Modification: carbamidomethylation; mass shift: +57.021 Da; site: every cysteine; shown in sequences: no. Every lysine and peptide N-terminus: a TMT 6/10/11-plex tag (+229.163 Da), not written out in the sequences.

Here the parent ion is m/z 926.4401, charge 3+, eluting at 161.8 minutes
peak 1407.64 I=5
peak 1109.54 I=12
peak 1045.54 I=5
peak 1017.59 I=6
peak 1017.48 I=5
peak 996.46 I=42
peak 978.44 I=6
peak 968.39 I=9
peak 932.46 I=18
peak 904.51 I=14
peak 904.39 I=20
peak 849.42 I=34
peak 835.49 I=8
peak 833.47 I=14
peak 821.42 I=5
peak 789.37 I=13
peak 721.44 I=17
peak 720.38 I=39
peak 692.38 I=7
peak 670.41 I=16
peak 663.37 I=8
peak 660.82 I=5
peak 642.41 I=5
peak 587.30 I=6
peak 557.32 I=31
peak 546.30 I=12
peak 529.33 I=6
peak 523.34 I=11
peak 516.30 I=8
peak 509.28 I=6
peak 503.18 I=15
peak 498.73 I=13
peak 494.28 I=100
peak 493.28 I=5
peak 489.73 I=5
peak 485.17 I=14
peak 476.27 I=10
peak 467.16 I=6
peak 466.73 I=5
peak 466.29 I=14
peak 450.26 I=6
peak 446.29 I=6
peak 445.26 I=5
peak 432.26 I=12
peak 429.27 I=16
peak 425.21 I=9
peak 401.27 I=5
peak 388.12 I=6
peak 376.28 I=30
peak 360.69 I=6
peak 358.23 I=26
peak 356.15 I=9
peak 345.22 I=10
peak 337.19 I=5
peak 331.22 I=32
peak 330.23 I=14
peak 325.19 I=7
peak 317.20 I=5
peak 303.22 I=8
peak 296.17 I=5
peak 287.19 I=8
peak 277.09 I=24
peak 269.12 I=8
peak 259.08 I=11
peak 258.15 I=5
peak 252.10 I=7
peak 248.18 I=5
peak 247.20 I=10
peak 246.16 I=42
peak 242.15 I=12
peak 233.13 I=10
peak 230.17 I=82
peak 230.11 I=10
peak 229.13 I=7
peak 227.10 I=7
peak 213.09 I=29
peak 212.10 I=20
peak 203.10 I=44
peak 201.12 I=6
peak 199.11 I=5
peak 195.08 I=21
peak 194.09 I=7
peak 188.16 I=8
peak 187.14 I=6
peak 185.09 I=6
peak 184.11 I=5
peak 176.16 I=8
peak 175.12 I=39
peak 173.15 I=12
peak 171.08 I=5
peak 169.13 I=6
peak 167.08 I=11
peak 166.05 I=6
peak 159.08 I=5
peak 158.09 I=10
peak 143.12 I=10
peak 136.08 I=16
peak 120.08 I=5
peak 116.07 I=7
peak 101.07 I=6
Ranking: {"TYPEEM[+15.9949]IQTGISTIDCM[+15.9949]NSVAR": 0.99}
PTMs: oxidation on M6 and oxidation on M17
Molecular formula: C112[13C]4H190N29[15N]O42S3
Theoretical neutral mass: 2776.2921 Da
Mass error: +2.3 ppm
Cleavages seen: 12 of 21
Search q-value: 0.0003
Source protein: Vacuolar proton pump subunit B (ATPVB, R1ESF0)
Residues whose order the peaks leave open: P3-E4, Q8-I14, D15-M17
Fragment assignments: 101.07 = immonium Q; 136.08 = immonium Y; 158.09 = y1-17; 175.12 = y1; 229.13 = y2-17; 230.17 = cleaved tag; 246.16 = y2; 258.15 = GIS internal; 303.22 = a1; 331.22 = b1; 345.22 = y3; 356.15 = PEE internal; 432.26 = y4; 466.29 = a2; 476.27 = b2-18; 494.28 = b2; 503.18 = PEEM[+15.9949] internal; 546.30 = y5; 692.38 = a4; 720.38 = b4; 789.37 = y7-64; 821.42 = a5; 849.42 = b5; 904.39 = y8-64; 932.46 = b6-64; 968.39 = y8; 978.44 = b6-18; 996.46 = b6; 1017.48 = y9-64; 1045.54 = b7-64; 1109.54 = b7
Likely interfering peptide: QAQLYAINPTFK (2+), giving 376.28 = y1; 429.27 = b2; 523.34 = y2; 557.32 = b3; 670.41 = b4; 721.44 = y4; 833.47 = b5; 835.49 = y5; 904.51 = b6; 1017.59 = b7

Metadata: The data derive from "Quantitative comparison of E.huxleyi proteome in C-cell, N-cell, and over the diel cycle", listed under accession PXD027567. Derived from Emiliania huxleyi. Proteins were subjected to digestion with trypsin. MS/MS on Q Exactive HF, fragmentation by HCD.